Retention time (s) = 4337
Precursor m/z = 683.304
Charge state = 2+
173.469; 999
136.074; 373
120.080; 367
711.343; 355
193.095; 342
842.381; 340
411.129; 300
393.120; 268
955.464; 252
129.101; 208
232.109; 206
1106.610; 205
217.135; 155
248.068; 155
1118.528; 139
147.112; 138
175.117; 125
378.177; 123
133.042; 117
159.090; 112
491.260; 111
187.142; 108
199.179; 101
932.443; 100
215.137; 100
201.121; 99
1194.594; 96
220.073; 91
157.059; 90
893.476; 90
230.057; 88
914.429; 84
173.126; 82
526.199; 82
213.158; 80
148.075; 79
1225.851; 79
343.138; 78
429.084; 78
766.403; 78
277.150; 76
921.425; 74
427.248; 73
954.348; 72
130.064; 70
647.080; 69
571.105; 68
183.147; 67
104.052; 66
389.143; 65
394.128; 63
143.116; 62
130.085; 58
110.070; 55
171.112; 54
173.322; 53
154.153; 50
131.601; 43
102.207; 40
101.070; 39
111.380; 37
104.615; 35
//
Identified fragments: 147.112 (y1 +K), 378.177 (y3 +C[Carbamidomethyl]A), 491.260 (y4 +L), 711.343 (y6 +GY), 842.381 (y7 +M), 955.464 (y8 +L), 1118.528 (y9 +Y), 248.068 (b2 +C[Carbamidomethyl]S), 411.129 (b3 +Y), 129.101 (y1-H2O), 130.085 (y1-NH3), 201.121 (y2-NH3), 230.057 (b2-H2O), 393.120 (b3-H2O), 133.042 (a1), 220.073 (a2), 104.052 (imm. M), 136.074 (imm. Y)
Proposed sequence: C[Carbamidomethyl]SYLMGYLC[Carbamidomethyl]AK
Estimated probability: 99%
Modifications: carbamidomethylation on C1 and carbamidomethylation on C9 | Molecular formula: C59H92N14O17S3 | Theoretical neutral mass: 1364.5927 Da | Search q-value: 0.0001 | From protein: Ladderlectin (H4Q32_007704, A0ABQ8MGL0) | Protein positions: 140-150 | Taxon: Labeo rohita | Precursor neutral mass: 1364.593 Da

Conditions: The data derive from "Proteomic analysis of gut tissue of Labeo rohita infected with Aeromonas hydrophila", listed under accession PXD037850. organism=Labeo rohita. Conditions of this sample: material: intestine tissue; treatment: vehicle (PBS injection); time: 48 hours post infection. For digestion, trypsin was used. Data were collected with HCD fragmentation on Orbitrap Fusion.